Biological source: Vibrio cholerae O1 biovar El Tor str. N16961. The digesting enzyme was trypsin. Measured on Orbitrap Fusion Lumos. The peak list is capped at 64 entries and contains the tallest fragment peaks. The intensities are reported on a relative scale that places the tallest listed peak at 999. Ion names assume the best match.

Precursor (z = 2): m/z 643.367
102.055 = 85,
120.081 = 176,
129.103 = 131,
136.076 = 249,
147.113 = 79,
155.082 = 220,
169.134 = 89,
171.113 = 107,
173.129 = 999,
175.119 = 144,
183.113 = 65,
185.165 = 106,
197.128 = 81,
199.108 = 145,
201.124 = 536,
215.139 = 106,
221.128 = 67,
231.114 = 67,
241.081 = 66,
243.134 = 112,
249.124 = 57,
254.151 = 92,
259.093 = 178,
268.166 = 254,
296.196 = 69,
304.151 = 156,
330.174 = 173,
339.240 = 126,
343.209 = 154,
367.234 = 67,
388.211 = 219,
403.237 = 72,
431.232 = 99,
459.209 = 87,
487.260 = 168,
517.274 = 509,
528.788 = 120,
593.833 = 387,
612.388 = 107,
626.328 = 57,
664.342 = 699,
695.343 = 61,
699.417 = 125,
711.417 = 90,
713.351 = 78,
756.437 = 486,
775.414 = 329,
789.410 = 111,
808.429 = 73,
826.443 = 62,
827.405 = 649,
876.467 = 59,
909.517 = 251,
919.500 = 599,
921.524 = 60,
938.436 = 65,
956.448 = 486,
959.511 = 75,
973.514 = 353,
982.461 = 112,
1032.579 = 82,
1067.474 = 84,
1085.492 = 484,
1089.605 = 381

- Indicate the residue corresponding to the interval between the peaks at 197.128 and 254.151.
  The separation is 57.023, consistent with glycine (G) at residue mass 57.021.

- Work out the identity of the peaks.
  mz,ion
175.119,y1 +R
343.209,y3 +PA
612.388,y6 +GVI
699.417,y7 +S
756.437,y8 +G
919.500,y9 +Y
1032.579,y10 +L
1089.605,y11 +G
593.833,y12^2+ +P
197.128,b2 +VP
254.151,b3 +G
367.234,b4 +L
169.134,a2
339.240,a4
268.166,internal-PGL
431.232,internal-PGLY
136.076,Imm-Y

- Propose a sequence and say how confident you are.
  * VPGLYGSGVIPAR - 0.99

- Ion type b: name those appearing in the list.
  b2, b3 and b4.

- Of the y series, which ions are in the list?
  y1, y3, y6, y7, y8, y9, y10, y11 and y12.